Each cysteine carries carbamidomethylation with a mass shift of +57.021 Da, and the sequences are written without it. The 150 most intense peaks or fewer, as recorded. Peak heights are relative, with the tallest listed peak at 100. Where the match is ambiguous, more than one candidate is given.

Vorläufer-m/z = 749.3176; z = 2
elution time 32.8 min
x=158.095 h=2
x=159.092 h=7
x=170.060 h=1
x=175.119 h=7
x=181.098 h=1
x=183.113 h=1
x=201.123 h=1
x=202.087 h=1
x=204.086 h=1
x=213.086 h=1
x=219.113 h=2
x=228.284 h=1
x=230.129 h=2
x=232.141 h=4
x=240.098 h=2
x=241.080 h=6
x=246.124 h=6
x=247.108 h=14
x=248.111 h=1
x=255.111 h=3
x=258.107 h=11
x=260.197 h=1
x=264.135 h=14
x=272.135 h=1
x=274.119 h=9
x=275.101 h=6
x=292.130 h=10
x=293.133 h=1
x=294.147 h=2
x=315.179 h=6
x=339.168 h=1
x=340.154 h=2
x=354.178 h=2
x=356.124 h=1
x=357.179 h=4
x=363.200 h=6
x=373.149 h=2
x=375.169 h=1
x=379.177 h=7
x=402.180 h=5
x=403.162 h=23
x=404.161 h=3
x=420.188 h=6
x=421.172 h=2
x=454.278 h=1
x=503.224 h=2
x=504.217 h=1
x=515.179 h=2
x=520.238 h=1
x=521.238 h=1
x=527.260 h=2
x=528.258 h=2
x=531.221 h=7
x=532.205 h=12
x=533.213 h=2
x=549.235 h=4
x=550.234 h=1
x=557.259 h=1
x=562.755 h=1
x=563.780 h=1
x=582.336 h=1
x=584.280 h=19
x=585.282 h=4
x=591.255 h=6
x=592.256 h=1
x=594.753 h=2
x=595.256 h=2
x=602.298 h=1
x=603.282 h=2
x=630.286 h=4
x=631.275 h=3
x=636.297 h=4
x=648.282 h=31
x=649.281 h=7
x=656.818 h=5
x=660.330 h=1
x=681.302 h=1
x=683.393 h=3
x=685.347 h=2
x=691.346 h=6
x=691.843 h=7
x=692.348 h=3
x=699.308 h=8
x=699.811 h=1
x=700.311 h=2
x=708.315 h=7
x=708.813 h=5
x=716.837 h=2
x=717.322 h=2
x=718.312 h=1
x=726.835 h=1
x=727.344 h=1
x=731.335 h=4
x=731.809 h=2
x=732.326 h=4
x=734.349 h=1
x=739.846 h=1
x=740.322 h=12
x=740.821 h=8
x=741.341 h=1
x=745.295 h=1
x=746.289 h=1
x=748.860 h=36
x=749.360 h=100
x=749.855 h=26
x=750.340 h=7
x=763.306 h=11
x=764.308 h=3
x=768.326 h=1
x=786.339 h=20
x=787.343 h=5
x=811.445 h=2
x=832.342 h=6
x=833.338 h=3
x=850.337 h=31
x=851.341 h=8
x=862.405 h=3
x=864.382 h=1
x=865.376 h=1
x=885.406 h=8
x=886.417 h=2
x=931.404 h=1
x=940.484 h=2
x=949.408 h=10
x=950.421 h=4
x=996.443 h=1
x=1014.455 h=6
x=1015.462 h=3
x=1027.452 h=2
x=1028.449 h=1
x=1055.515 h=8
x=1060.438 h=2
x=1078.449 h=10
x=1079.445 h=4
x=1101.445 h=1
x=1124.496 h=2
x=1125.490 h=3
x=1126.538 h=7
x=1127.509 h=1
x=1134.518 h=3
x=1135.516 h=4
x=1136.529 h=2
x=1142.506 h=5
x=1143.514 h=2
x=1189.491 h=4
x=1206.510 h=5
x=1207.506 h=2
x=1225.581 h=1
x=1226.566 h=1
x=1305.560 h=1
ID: QYQEVSN[+0.9840]GPDM[+15.9949]GR
Confidence: 0.99
Monoisotopic mass: 1496.6202 Da
Precursor error: +0.3 ppm
Share of listed intensity explained: 51%
Bonds covered: 10 of 12
Measured neutral mass: 1496.621 Da
Residues the ladder does not order: Q1-Y2, P9-D10
Fragment assignments: {"175.119": "y1 +R", "232.141": "y2 +G", "379.177": "y3 +M[+15.9949]", "591.255": "y5 +PD", "648.282": "y6 +G", "763.306": "y7 +N[+0.9840]", "850.337": "y8 +S", "949.408": "y9 +V", "1078.449": "y10 +E", "1206.510": "y11 +Q", "292.130": "b2 +QY", "420.188": "b3 +Q", "549.235": "b4 +E", "158.095": "y1-NH3", "315.179": "y3-CH4SO", "527.260": "y5-CH4SO", "584.280": "y6-CH4SO", "699.308": "y7-CH4SO", "745.295": "y7-H2O", "373.149": "y7-H2O²⁺", "786.339": "y8-CH4SO", "885.406": "y9-CH4SO", "931.404": "y9-H2O", "1014.455": "y10-CH4SO", "1060.438": "y10-H2O", "1142.506": "y11-CH4SO", "1189.491": "y11-NH3", "594.753": "y11-H2O²⁺", "274.119": "b2-H2O", "275.101": "b2-NH3", "402.180": "b3-H2O", "403.162": "b3-NH3", "531.221": "b4-H2O", "532.205": "b4-NH3", "630.286": "b5-H2O", "631.275": "b5-NH3", "717.322": "b6-H2O", "718.312": "b6-NH3", "832.342": "b7-H2O", "1101.445": "b10-H2O", "264.135": "a2", "521.238": "a4", "213.086": "PD internal", "240.098": "QE-H2O internal", "258.107": "QE internal", "339.168": "QEV-H2O internal", "357.179": "QEV internal", "421.172": "YQE internal", "520.238": "YQEV internal", "293.133": "b2 iso1", "528.258": "y5-CH4SO iso1", "533.213": "b4-NH3 iso1", "550.234": "b4 iso1", "585.282": "y6-CH4SO iso1", "592.256": "y5 iso1", "595.256": "y11-H2O²⁺ iso1", "649.281": "y6 iso1", "700.311": "y7-CH4SO iso1", "764.308": "y7 iso1", "787.343": "y8-CH4SO iso1", "833.338": "b7-H2O iso1", "851.341": "y8 iso1", "886.417": "y9-CH4SO iso1", "1015.462": "y10-CH4SO iso1", "1079.445": "y10 iso1", "1143.514": "y11-CH4SO iso1", "1207.506": "y11 iso1"}

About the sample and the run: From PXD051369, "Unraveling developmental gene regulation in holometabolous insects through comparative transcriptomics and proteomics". The specimen is from Bombyx mori. The digestion used trypsin. Recorded with HCD fragmentation (instrument: Orbitrap Exploris 480).